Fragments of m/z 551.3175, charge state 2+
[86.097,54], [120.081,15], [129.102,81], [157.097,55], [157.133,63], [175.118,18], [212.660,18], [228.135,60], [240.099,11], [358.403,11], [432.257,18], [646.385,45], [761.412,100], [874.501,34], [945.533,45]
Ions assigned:
immonium L/I 86.10
a2 129.10
b2 157.10
y1 175.12
b3 228.14
y4 432.26
y6 646.39
y7 761.41
y8 874.50
y9 945.53
Possible identities:
1) GVAIDTITGVR 0.99
Precursor mass error: +1.3 ppm
Intensity explained: 81%
Bond coverage: 6 of 10
Precursor neutral mass: 1100.620 Da

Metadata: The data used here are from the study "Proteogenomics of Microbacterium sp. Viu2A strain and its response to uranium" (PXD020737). Organism of origin: Microbacterium sp. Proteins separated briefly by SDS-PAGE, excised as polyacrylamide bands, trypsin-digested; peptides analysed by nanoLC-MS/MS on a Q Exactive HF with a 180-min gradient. Recorded for this sample: strain: Viu2A. Proteins were subjected to digestion with trypsin. For these measurements the instrument was Q Exactive HF.